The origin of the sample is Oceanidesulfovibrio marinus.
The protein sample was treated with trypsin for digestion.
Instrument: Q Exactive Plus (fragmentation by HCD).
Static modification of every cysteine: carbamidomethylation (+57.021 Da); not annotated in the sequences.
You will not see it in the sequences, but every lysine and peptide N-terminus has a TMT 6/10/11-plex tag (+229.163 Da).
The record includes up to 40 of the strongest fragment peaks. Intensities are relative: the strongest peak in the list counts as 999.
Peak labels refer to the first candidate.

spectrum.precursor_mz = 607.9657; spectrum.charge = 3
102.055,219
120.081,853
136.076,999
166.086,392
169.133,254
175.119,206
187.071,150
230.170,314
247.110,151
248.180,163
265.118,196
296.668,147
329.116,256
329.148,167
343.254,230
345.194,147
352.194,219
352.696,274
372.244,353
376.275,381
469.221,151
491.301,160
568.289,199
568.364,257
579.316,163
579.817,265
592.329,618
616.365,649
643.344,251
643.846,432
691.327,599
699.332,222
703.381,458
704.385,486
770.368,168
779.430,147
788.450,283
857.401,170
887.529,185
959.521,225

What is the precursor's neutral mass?
1820.875 Da [(m/z − 1.00728) × 3].

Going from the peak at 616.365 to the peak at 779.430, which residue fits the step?
Difference 163.065, in line with tyrosine (Y) (residue mass 163.063).

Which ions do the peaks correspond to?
[(175.119, "y(1)+"), (469.221, "y(3)+"), (568.289, "y(4)+"), (699.332, "y(5)+"), (770.368, "y(6)+"), (857.401, "y(7)+"), (372.244, "b(2)+"), (616.365, "b(4)+"), (779.430, "b(5)+"), (102.055, "E immonium"), (120.081, "F immonium"), (136.076, "Y immonium"), (230.170, "tag ion")]

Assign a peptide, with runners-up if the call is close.
AAPFYGESAMVMYR
Probability correct: 99%
Other candidates: -

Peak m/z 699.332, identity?
Assignment for m/z 699.332: y(5)+, i.e. the last 5 residues (MVMYR), charge 1+.